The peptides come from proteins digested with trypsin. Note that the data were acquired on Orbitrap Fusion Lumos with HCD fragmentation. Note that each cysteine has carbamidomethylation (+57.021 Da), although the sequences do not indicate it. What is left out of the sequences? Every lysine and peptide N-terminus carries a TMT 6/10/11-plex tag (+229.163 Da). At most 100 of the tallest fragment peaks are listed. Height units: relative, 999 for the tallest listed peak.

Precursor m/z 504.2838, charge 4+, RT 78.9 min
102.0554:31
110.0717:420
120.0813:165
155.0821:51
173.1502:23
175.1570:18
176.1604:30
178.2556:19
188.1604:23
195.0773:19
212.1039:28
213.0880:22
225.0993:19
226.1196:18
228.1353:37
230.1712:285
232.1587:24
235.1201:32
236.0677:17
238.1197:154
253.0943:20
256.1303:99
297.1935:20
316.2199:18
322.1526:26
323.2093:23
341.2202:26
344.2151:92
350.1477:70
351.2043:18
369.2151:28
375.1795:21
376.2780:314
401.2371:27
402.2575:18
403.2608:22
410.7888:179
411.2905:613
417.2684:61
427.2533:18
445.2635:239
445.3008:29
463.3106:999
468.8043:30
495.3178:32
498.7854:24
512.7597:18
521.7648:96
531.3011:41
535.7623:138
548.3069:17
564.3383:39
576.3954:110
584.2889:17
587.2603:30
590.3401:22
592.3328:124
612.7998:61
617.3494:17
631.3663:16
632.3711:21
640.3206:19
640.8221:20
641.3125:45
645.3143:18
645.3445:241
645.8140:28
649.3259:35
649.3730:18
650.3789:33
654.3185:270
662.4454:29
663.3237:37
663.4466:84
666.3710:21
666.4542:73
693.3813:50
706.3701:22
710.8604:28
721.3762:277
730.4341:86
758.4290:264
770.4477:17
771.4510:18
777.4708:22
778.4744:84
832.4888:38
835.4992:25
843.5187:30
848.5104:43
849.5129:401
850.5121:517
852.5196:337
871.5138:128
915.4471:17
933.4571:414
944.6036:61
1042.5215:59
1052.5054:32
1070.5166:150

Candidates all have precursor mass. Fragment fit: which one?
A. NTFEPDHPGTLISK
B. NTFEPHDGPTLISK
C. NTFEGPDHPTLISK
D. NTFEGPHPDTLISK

It's A: NTFEPDHPGTLISK.

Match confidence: 99%
Annotated peaks: 102.0554 [imm. E], 110.0717 [imm. H], 120.0813 [imm. F], 155.0821 [int. PG], 213.0880 [int. PD], 225.0993 [int. DH-CO], 230.1712 [tag ion], 232.1587 [y2²⁺], 235.1201 [int. HP], 238.1197 [int. PGT-H2O], 253.0943 [int. DH], 256.1303 [int. PGT], 316.2199 [a1], 344.2151 [b1], 350.1477 [int. PDH], 369.2151 [int. PGTL], 376.2780 [y1], 417.2684 [a2], 427.2533 [b2-H2O], 445.2635 [b2], 445.3008 [y2-H2O], 463.3106 [y2], 535.7623 [b7²⁺], 564.3383 [a3], 576.3954 [y3], 584.2889 [b8²⁺], 590.3401 [y9-NH3²⁺], 592.3328 [b3], 612.7998 [b9²⁺], 654.3185 [b10-H2O²⁺], 663.3237 [b10²⁺], 693.3813 [a4], 710.8604 [b11-H2O²⁺], 721.3762 [b4], 915.4471 [b6-H2O], 933.4571 [b6], 944.6036 [y7], 1042.5215 [a7], 1052.5054 [b7-H2O], 1070.5166 [b7]